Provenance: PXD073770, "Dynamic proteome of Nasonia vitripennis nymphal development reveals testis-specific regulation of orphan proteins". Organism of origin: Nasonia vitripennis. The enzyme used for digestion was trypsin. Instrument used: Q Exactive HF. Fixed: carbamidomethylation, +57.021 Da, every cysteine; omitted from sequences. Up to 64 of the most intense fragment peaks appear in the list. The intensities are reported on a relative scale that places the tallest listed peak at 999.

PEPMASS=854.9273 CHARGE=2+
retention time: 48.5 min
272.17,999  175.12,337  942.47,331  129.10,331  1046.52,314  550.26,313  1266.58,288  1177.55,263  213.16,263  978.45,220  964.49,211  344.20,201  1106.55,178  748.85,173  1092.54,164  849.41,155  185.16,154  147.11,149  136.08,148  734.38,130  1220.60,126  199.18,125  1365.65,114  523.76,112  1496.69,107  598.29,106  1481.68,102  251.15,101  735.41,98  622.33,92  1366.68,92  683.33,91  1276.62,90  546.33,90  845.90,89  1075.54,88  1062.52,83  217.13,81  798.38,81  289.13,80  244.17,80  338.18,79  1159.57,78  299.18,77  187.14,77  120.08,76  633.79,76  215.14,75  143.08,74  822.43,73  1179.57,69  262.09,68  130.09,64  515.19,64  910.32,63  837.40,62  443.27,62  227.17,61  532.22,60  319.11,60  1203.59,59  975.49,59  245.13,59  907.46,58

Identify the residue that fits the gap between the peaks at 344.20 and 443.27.
The match is valine (V): gap 99.07, residue mass 99.07.

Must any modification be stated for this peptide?
No, none.

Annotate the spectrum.
175.12 y1+ +R, 550.26 y4+ +PYD, 734.38 y6+ +AL, 849.41 y7+ +D, 978.45 y8+ +E, 1106.55 y9+ +K, 1266.58 y10+ +C, 633.79 y10++, 1365.65 y11+ +V, 683.33 y11++, 1496.69 y12+ +M, 748.85 y12++, 798.38 y13++ +V, 213.16 b2+ +IV, 344.20 b3+ +M, 443.27 b4+ +V, 1159.57 b10+, 185.16 a2+, 136.08 immonium Y

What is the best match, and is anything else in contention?
IVMVCKEDALPYDR, 99%
Probable second peptide in the scan: CGTNVDCENLANTLK, 2+, precursor 854.88. Ions: 147.11 y1+, 319.11 b3+, 532.22 b5+, 546.33 y5+, 1062.52 y9+, 1177.55 y10+, 1276.62 y11+